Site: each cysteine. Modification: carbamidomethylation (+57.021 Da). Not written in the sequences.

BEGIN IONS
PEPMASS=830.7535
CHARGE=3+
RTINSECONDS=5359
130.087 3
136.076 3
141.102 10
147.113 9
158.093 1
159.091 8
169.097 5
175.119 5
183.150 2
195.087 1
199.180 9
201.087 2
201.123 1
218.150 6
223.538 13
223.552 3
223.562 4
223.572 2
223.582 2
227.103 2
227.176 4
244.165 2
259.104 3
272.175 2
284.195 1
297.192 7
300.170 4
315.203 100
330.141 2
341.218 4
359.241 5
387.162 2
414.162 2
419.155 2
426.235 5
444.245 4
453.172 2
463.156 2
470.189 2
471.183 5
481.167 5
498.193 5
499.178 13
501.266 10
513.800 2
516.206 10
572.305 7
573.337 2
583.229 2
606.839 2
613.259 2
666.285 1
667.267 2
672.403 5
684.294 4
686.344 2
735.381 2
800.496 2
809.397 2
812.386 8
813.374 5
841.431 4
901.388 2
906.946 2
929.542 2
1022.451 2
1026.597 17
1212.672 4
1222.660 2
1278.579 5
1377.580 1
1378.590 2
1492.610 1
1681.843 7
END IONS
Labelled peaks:
y1-NH3 158.093
imm W 159.091
y1 175.119
a2 199.180
b2 227.176
y3 359.241
internal PQED 470.189
y9²⁺ 513.800
y5 573.337
y10²⁺ 606.839
y6 672.403
y7 800.496
b8 809.397
y14²⁺ 841.431
y15²⁺ 906.946
y8 929.542
y9 1026.597
y10 1212.672
b12 1278.579
y14 1681.843
Candidate sequences:
1) LIEGAGHMPQEDWPEKVVDALR | high, 99%
Modified residues: none; Intensity explained: 23%; Species: Cajanus cajan; Order not fixed by the main ion series: E3-H7, P9-D12, V18-D19, A20-L21

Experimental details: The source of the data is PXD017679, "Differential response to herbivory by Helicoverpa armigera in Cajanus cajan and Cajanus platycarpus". Species sampled: Cajanus cajan. Sample conditions: material: leaf. The protease here was trypsin. MS used: Q Exactive HF.